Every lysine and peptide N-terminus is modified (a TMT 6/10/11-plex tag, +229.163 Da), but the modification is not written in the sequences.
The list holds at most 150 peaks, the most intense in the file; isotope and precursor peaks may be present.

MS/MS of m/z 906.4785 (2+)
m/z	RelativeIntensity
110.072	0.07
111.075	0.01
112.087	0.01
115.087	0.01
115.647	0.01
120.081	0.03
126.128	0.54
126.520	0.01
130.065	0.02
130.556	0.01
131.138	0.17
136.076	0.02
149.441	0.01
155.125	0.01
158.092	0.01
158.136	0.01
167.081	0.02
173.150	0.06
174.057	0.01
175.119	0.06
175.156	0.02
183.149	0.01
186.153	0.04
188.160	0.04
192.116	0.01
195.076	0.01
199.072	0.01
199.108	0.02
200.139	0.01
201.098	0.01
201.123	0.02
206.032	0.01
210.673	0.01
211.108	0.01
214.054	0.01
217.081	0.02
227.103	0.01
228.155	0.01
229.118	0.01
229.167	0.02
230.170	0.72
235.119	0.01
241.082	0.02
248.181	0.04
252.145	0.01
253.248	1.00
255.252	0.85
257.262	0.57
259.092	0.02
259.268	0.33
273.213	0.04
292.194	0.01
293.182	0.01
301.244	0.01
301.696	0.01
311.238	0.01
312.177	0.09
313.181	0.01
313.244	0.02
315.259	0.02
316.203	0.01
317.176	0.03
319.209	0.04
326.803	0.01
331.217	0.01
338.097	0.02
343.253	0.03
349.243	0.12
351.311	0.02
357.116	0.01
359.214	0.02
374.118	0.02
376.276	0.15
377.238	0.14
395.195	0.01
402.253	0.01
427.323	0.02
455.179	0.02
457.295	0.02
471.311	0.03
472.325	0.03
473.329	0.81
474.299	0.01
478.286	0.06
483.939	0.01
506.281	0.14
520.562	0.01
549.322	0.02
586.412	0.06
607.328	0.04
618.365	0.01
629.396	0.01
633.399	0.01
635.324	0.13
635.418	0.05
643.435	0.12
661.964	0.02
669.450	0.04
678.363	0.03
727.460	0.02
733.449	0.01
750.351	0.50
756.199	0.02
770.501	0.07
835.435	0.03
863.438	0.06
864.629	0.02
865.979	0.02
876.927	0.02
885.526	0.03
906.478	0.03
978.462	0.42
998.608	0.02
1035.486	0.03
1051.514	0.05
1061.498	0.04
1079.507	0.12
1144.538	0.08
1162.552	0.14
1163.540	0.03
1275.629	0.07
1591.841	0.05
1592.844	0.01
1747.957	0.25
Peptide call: FEEDLDTM[Oxidation]LPK
Assignment confidence: secure
Other possibilities: -
Mods: oxidation on M8
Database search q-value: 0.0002
Neutral mass: 1810.942 Da
Residues whose order the peaks leave open: none
Fragment assignments: 473.329 = y(2); 230.170 = whole tag; 126.128 = reporter; 750.351 = b(4); 978.462 = b(6); 131.138 = reporter; 376.276 = y(1); 506.281 = b(2); 377.238 = b(1); 1162.552 = b(8)-CH4SO; 635.324 = b(3); 349.243 = a(1); 1079.507 = b(7); 770.501 = y(5)-CH4SO; 1275.629 = b(9)-CH4SO; 863.438 = b(5); 478.286 = a(2); 586.412 = y(3); 1051.514 = a(7); 607.328 = a(3); 669.450 = y(4)-CH4SO; 1061.498 = b(7)-H2O; 835.435 = a(5); 906.478 = p++; 885.526 = y(6)-CH4SO; 120.081 = immonium F; 374.118 = internal EED; 998.608 = y(7)-CH4SO; 733.449 = y(4)

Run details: Sampled organism(s): Lathyrus oleraceus subsp. oleraceus. Sample details: material: seed protein isolate. The enzyme used for digestion was trypsin. Acquired on Q Exactive.